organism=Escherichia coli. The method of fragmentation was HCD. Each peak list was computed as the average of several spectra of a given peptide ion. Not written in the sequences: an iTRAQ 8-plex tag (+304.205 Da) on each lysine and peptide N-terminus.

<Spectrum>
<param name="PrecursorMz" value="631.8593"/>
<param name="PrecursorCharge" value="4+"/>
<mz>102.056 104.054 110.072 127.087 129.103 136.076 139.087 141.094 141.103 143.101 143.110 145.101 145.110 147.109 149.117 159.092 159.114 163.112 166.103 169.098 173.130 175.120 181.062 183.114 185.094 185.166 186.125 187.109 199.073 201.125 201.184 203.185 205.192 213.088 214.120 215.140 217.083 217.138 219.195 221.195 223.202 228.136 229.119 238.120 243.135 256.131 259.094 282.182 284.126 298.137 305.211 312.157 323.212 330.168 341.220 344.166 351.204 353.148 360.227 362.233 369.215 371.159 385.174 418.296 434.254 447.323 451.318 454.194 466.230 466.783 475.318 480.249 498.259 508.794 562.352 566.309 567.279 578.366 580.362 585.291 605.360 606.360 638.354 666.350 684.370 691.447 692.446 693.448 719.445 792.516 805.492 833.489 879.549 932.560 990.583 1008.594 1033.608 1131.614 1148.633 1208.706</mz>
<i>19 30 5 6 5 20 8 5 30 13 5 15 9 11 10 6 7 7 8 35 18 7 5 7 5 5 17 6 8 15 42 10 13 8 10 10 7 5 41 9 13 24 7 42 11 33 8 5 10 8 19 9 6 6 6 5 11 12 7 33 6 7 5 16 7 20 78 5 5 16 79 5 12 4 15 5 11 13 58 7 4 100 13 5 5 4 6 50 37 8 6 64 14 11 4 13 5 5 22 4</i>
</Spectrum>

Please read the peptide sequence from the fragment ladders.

A neutral mass of 2523.408 Da follows from the precursor at m/z 631.8593 with charge 4+.

y series, read from the C-terminus, beginning at water plus a proton (19.018):
y1 451.318: +432.300 = K(+304.21)
y2 580.362: +129.044 = E
y3 693.448: +113.086 = L/I
y4 792.516: +99.068 = V
y5 879.549: +87.033 = S
y6 1008.594: +129.045 = E
y8 1208.706: +200.112 = possibly L/I + S, or T + V
Subtracting the last y ion from MH+: 1315.71 = an unassigned stretch

b ladder, read from the N-terminal end, beginning with a proton (1.007):
b1 362.233: +361.226 = G with the terminal +304.21
b2 475.318: +113.085 = L/I
b3 606.360: +131.042 = M
b4 719.445: +113.085 = L/I
b5 833.489: +114.044 = N
b6 932.560: +99.071 = V
b7 1033.608: +101.048 = T
b8 1148.633: +115.025 = D

Given the precursor mass, the b ion at 1148.633 and the y ion at 1208.706 break bonds that are 168.08 apart: possibly A + P

Sequence with mass gaps: GLMLNVTD<gap 168.08><gap 200.112>ESVLEK. Mass does not tell L from I, so L stands for either.

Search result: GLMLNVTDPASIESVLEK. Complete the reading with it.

PA weighs 168.090, for the gap of 168.08.
SI weighs 200.116, for the gap of 200.112.
Its calculated mass is 2523.408 Da, and the precursor gives 2523.408.

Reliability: almost certain, 99%
Fragment ions: 102.056 E immonium, 104.054 M immonium, 141.103 int PA-CO, 159.114 int SV-CO, 169.098 int PA, 173.130 int VT-CO, 183.114 int VT-H2O, 185.094 int DP-CO, 186.125 int NV-CO, 187.109 int SV, 199.073 int TD-H2O, 201.125 int VT, 213.088 int DP, 214.120 int NV, 215.140 int IE-CO, 217.083 int TD, 228.136 int LN, 238.120 int PAS-H2O, 243.135 int IE, 256.131 int PAS, 284.126 int DPA, 305.211 cleaved tag, 312.157 int SIE-H2O, 330.168 int SIE, 362.233 b1, 369.215 int PASI, 371.159 int DPAS, 385.174 int TDPA, 447.323 a2, 451.318 y1, 475.318 b2, 498.259 int PASIE, 562.352 y2-H2O, 578.366 a3, 580.362 y2, 585.291 int PASIES, 606.360 b3, 691.447 a4, 693.448 y3, 719.445 b4, 792.516 y4, 805.492 a5, 833.489 b5, 879.549 y5, 932.560 b6, 990.583 y6-H2O, 1008.594 y6, 1033.608 b7, 1131.614 b8-NH3, 1148.633 b8, 1208.706 y8